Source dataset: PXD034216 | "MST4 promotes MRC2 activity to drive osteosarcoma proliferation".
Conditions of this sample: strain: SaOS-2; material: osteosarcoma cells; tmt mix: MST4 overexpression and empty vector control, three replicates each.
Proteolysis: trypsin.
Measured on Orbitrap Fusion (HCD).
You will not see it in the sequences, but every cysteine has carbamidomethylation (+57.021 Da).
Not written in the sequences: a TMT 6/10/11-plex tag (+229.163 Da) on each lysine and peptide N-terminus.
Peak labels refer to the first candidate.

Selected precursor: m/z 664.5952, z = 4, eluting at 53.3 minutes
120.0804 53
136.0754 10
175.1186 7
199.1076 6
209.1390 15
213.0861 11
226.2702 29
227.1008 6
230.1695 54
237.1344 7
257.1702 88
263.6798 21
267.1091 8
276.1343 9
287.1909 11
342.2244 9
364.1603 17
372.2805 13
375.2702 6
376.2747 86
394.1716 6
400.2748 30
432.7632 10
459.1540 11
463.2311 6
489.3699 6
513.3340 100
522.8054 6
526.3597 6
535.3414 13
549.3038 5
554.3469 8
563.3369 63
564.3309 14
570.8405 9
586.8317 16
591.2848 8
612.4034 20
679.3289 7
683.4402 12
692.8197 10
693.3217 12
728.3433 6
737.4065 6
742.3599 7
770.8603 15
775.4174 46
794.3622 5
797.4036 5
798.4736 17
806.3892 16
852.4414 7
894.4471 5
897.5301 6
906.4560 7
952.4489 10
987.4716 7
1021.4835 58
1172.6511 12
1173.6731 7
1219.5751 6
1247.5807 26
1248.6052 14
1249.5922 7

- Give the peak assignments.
  376.2747 is y1 +K | 513.3340 is y2 +H | 257.1702 is y2²⁺ | 612.4034 is y3 +V | 683.4402 is y4 +A | 342.2244 is y4²⁺ | 798.4736 is y5 +D | 897.5301 is y6 +V | 522.8054 is y7²⁺ +F | 1172.6511 is y9 +GA | 586.8317 is y9²⁺ | 287.1909 is b1 +G | 400.2748 is b2 +L | 563.3369 is b3 +Y | 775.4174 is b5 +PD | 906.4560 is b6 +M | 1021.4835 is b7 +D | 1247.5807 is b9 +PE | 692.8197 is b10²⁺ +H | 742.3599 is b11²⁺ +V | 770.8603 is b12²⁺ +G | 806.3892 is b13²⁺ +A | 372.2805 is a2 | 535.3414 is a3 | 199.1076 is int PE-CO | 209.1390 is int HV-CO | 213.0861 is int PD | 227.1008 is int PE | 237.1344 is int HV | 267.1091 is int EH | 276.1343 is int GAF | 364.1603 is int PEH | 459.1540 is int PDMD | 463.2311 is int PEHV | 591.2848 is int PEHVGA | 120.0804 is imm F | 136.0754 is imm Y | 230.1695 is tag ion | 693.3217 is b10²⁺ iso1

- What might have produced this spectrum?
  * GLYPDMDPEHVGAFVDAVHK	0.99